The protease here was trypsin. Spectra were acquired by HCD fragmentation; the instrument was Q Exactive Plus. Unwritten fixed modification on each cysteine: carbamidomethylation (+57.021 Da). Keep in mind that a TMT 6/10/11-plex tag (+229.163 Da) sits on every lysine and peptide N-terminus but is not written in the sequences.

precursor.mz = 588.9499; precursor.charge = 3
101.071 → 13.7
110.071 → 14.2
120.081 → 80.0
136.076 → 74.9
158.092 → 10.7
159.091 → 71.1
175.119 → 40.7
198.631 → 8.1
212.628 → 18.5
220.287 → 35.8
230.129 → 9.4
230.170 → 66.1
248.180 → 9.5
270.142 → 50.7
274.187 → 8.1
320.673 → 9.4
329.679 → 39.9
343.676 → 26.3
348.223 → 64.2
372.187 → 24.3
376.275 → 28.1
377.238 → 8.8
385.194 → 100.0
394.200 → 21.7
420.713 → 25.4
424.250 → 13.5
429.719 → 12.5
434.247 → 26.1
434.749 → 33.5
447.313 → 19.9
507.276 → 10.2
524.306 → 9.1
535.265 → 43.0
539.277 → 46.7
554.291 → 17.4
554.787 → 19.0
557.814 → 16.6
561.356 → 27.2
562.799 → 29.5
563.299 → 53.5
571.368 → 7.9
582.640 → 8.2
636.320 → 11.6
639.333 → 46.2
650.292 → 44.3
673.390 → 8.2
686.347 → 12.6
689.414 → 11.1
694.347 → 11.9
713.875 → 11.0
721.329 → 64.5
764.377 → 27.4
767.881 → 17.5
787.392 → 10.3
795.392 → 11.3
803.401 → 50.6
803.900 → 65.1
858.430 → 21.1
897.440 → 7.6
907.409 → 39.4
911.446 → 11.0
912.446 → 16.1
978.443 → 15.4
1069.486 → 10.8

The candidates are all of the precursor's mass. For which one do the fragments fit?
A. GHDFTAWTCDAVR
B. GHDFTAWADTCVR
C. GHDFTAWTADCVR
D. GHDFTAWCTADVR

GHDFTAWADTCVR, labeled B. Matched b and y ions per candidate: 15 for A, 17 for B, 15 for C and 15 for D.

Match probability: 99%
Fragment ions: 385.194 is b5-H2O²⁺, 120.081 is immonium F, 159.091 is immonium W, 230.170 is whole tag, 721.329 is y6, 270.142 is b3²⁺, 539.277 is b3, 650.292 is y5, 535.265 is y4, 175.119 is y1, 907.409 is y7, 343.676 is b4²⁺, 420.713 is b6-H2O²⁺, 394.200 is b5²⁺, 858.430 is b6, 212.628 is b2²⁺, 978.443 is y8, 110.071 is immonium H, 424.250 is b2, 686.347 is b4, 429.719 is b6²⁺, 158.092 is y1-NH3, 787.392 is b5, 274.187 is y2